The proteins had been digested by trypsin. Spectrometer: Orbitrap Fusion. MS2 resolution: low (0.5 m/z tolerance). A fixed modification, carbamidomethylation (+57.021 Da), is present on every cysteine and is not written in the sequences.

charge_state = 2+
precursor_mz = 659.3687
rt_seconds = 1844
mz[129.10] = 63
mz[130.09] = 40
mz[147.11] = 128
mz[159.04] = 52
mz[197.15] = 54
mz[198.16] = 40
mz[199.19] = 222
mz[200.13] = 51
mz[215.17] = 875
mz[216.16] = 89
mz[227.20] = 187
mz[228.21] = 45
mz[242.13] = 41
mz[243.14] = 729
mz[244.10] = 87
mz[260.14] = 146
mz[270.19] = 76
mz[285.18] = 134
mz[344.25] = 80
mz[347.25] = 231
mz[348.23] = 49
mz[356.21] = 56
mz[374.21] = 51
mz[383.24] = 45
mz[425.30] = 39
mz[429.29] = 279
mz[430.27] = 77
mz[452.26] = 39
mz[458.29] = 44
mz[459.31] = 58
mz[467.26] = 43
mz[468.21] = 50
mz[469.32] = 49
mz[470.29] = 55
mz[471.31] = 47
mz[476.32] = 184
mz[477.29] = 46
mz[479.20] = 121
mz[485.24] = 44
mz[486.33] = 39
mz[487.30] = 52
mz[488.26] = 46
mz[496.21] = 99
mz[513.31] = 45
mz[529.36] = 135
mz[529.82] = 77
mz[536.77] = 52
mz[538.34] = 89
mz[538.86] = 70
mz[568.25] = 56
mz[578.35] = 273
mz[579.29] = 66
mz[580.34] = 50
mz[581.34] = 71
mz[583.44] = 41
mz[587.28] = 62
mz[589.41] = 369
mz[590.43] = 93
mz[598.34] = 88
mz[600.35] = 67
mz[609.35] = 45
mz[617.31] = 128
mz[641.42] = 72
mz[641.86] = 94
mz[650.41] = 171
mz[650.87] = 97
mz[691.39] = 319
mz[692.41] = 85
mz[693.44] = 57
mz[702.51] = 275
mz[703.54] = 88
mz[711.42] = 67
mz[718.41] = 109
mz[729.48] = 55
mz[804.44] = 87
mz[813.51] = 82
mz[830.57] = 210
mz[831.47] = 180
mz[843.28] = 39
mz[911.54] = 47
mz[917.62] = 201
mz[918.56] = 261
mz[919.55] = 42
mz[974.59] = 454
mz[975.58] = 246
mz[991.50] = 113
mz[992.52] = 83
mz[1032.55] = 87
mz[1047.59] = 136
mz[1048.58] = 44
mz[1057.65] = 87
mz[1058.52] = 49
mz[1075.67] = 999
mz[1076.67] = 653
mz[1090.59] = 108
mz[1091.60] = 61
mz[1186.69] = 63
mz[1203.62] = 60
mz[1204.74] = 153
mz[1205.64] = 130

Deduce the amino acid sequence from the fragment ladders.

Neutral precursor mass: 1316.723 Da, from m/z 659.3687 at charge 2+.

y-ion series, C-terminus onward, starting at 19.018 (water plus a proton):
y1 147.11: +128.09 = K/Q
y2 260.14: +113.03 = L/I
y3 347.25: +87.11 = S
y4 476.32: +129.07 = E
y5 589.41: +113.09 = L/I
y6 702.51: +113.10 = L/I
y7 830.57: +128.06 = K/Q
y8 917.62: +87.05 = S
y9 974.59: +56.97 = G
y10 1075.67: +101.08 = T
y11 1204.74: +129.07 = E
What is left from the last y ion to MH+: 112.99 = L/I

b series | from N-terminus | start H+ (1.007):
b2 243.14: +242.13 = a gap (could be E + L/I, or K/Q + N, in either order)
b3 344.25: +101.11 = T
b? 729.48: +385.23 = an unassigned stretch

Peptide matched to the spectrum: LETGSQIIESLK, computed mass 1316.719 Da. These steps cannot tell L from I or K from Q.

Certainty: 99%
Marked peaks:
m/z 129.10: y(1)-H2O
m/z 147.11: y(1)
m/z 215.17: a(2)
m/z 243.14: b(2)
m/z 260.14: y(2)
m/z 344.25: b(3)
m/z 347.25: y(3)
m/z 383.24: b(4)-H2O
m/z 458.29: y(4)-H2O
m/z 470.29: b(5)-H2O
m/z 476.32: y(4)
m/z 477.29: y(4) iso1
m/z 538.34: y(10)++
m/z 589.41: y(5)
m/z 590.43: y(5) iso1
m/z 598.34: b(6)-H2O
m/z 650.41: prec-H2O++
m/z 702.51: y(6)
m/z 703.54: y(6) iso1
m/z 711.42: b(7)-H2O
m/z 729.48: b(7)
m/z 813.51: y(7)-NH3
m/z 830.57: y(7)
m/z 917.62: y(8)
m/z 974.59: y(9)
m/z 975.58: y(9) iso1
m/z 1057.65: y(10)-H2O
m/z 1075.67: y(10)
m/z 1076.67: y(10) iso1
m/z 1186.69: y(11)-H2O
m/z 1204.74: y(11)
m/z 1205.64: y(11) iso1